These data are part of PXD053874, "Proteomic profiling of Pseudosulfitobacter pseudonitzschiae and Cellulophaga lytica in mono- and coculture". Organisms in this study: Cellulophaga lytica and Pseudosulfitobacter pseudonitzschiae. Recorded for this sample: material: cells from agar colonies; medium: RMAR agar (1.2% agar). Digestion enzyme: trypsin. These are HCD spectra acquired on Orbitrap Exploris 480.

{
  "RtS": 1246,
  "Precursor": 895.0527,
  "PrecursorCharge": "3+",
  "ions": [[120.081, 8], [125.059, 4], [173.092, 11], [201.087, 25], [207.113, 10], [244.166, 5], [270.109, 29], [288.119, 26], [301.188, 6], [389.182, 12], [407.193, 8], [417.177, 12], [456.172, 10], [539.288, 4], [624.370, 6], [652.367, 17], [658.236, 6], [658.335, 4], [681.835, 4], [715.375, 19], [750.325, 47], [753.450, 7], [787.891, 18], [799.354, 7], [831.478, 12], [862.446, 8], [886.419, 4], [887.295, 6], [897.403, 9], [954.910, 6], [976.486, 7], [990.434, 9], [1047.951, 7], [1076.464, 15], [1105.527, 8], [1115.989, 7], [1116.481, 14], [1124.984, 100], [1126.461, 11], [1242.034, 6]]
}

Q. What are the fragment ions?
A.
m/z 244.166: y2
m/z 301.188: y3
m/z 715.375: y9
m/z 862.446: y10
m/z 976.486: y11
m/z 1105.527: y12
m/z 681.835: y14++
m/z 897.403: y18++
m/z 954.910: y19++
m/z 990.434: y20++
m/z 1047.951: y21++
m/z 1076.464: y22++
m/z 1124.984: y23++
m/z 1242.034: y25++
m/z 201.087: b2
m/z 288.119: b3
m/z 1115.989: y23-H2O++
m/z 1116.481: y23-NH3++
m/z 270.109: b3-H2O
m/z 417.177: b4-H2O
m/z 173.092: a2
m/z 389.182: internal-SFPG
m/z 456.172: internal-PGDAD
m/z 120.081: imm F

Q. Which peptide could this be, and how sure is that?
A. AESFPGDADSDNDEKENFGGGATAGPK [99%]

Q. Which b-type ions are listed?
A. b2 and b3.

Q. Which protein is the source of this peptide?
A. ATPase AAA-2 domain protein (Celly_2413, F0RHG4, Cellulophaga lytica), residues 159 to 185.

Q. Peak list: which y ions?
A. y2, y3, y9, y10, y11, y12, y14, y18, y19, y20, y21, y22, y23 and y25.